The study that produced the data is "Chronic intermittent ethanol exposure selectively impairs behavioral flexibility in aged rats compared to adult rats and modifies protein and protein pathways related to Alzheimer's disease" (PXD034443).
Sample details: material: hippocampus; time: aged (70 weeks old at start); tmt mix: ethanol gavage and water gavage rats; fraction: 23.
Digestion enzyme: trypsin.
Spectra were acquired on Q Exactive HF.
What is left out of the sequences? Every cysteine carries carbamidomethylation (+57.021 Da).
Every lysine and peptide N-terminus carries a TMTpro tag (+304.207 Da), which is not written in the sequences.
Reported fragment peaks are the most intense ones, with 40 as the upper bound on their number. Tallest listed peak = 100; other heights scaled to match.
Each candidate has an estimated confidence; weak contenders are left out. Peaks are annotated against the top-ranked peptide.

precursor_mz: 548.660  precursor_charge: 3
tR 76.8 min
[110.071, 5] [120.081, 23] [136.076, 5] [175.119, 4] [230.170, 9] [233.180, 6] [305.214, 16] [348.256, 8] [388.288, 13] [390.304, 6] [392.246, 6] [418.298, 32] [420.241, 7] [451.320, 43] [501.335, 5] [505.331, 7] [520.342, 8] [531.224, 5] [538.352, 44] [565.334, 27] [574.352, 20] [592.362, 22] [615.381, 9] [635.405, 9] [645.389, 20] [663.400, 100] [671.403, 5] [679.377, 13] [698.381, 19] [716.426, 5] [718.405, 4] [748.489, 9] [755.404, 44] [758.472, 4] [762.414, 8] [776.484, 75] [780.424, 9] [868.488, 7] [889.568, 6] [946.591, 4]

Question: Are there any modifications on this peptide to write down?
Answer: No modification to report.

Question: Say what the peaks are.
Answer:
305.214,tag ion
392.246,b1
451.320,y1
505.331,b2
520.342,y2-H2O
538.352,y2
574.352,b3-H2O
592.362,b3
635.405,a4
645.389,b4-H2O
663.400,b4
698.381,y3
748.489,a5
755.404,y4
758.472,b5-H2O
776.484,b5
868.488,y5
889.568,b6
946.591,b7

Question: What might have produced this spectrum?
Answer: SLSALLGCSK, confident